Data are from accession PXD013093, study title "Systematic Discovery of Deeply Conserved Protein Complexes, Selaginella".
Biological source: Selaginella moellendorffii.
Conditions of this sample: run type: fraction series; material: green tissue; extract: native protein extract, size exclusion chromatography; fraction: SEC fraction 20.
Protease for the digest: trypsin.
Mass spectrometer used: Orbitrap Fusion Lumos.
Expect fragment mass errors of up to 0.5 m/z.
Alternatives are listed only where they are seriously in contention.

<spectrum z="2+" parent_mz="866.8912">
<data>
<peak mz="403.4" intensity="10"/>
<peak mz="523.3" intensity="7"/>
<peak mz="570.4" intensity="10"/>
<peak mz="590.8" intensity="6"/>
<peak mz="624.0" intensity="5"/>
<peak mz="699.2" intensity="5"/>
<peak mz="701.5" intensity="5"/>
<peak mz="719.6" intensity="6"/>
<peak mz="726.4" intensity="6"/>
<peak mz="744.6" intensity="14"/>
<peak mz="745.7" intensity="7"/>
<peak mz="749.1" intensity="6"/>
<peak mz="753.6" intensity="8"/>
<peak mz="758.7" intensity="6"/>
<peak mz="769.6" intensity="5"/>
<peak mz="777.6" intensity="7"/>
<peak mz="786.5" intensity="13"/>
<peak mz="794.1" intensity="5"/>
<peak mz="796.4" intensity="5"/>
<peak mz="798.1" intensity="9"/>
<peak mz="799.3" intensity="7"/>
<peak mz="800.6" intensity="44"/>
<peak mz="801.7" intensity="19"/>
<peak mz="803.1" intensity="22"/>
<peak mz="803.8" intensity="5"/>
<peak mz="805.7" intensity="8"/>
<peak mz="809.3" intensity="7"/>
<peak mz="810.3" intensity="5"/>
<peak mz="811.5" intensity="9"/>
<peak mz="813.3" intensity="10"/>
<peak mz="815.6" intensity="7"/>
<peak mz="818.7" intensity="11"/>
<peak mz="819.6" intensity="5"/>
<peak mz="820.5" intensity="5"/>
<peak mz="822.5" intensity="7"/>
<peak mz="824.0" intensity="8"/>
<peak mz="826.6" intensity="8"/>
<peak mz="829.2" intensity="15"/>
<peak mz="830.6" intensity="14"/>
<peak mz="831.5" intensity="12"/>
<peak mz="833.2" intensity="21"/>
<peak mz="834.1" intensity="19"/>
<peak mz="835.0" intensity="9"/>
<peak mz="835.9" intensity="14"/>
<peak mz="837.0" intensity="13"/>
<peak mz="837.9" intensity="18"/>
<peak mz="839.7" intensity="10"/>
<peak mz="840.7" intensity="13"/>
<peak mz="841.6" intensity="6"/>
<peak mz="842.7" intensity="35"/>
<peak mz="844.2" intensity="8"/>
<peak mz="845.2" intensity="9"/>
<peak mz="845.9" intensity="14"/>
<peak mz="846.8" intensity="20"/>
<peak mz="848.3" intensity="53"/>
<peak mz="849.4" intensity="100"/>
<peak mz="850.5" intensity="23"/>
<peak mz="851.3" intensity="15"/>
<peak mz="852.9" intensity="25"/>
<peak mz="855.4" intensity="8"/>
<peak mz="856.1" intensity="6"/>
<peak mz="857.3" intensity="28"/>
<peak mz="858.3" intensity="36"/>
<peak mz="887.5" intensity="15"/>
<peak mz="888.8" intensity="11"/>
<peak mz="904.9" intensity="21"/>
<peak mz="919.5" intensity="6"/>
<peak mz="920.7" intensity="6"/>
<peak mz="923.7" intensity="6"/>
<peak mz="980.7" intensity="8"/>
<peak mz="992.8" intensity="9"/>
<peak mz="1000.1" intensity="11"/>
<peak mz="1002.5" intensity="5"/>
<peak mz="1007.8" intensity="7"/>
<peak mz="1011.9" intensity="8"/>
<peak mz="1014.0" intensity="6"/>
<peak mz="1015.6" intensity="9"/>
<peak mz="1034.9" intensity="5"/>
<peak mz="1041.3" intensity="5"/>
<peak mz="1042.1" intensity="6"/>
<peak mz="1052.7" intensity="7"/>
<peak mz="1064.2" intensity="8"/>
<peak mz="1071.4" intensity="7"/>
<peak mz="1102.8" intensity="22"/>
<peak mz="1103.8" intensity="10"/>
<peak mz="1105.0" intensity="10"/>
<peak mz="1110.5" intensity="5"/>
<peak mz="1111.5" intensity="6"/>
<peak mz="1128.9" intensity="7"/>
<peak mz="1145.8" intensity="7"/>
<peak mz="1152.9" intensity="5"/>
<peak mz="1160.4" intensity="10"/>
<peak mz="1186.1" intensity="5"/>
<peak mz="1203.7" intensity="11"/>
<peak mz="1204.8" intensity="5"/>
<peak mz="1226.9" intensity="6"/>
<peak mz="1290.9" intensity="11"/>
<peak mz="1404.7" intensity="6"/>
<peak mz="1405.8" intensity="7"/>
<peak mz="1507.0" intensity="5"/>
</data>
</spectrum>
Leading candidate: LNTNSTSQSTEYEMK
ID confidence: 99%
Next best: none found
Chemical formula: C70H113N19O30S; Monoisotopic mass: 1731.7621 Da; Precursor mass error: +3.3 ppm; Intensity explained: 22%; Bonds covered: 10 of 14; Source protein: Uncharacterized protein (SELMODRAFT_445441, D8SIP7); Taxon: Selaginella moellendorffii; Observed mass: 1731.768 Da
Annotated peaks:
570.4: y(4)
701.5: b(7)-NH3
753.6: y(13)++
800.6: y(6)
801.7: y(6) isotope
818.7: a(8)
846.8: b(8)
858.3: precursor-H2O++
887.5: y(7)
1015.6: y(8)
1034.9: b(10)
1102.8: y(9)
1103.8: y(9) isotope
1145.8: b(11)-H2O
1203.7: y(10)
1204.8: y(10) isotope
1290.9: y(11)
1404.7: y(12)
1405.8: y(12) isotope